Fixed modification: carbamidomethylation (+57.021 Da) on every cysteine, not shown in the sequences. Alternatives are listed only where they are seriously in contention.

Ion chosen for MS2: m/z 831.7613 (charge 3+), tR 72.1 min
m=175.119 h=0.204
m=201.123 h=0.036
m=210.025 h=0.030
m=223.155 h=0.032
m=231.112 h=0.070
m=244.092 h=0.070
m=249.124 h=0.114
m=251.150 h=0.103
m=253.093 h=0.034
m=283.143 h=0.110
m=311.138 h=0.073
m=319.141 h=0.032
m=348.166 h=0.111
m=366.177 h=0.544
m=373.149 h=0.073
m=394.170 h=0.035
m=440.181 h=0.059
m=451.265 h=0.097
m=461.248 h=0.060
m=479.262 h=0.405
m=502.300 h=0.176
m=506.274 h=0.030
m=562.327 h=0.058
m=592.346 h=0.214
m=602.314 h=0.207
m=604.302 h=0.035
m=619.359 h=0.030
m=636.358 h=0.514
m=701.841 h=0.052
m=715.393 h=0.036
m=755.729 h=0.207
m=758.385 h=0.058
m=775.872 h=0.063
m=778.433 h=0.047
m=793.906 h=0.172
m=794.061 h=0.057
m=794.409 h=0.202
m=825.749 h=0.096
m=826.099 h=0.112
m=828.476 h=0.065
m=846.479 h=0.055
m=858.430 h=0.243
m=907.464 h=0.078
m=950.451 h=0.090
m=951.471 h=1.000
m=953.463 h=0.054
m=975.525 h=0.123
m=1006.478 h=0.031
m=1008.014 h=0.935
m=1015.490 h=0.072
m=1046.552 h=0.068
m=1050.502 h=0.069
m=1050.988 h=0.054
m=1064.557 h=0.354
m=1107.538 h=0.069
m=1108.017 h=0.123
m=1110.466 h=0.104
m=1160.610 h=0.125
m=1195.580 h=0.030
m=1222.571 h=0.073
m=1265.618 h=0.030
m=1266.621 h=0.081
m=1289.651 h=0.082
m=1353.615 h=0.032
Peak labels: 175.119 y1, 502.300 y4, 636.358 y11^2, 758.385 y13^2, 793.906 y14^2, 858.430 y15^2, 951.471 y16^2, 1008.014 y17^2, 1064.557 y18^2, 755.729 y19^3, 366.177 b3, 479.262 b4, 592.346 b5, 778.433 b6, 907.464 b7, 1107.538 b9, 1222.571 b10, 348.166 b3-H2O, 461.248 b4-H2O, 201.123 a2, 451.265 a4, 223.155 int. HL-CO, 251.150 int. HL, 253.093 int. DH, 794.409 y14^2+i
Possible peptides: {"LDHLIWEAEDTRGQVLDVVER": "very strong"}
Mods: none
Precursor mass error: -1.6 ppm
Intensity explained: 69%
Cleavages seen: 11 of 20
Protein match: Laminin subunit beta-2 (LAMB2, P55268)
Protein positions: 564-584
Measured neutral mass: 2492.262 Da

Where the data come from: Sample origin: Homo sapiens. Which fragmentation method? HCD.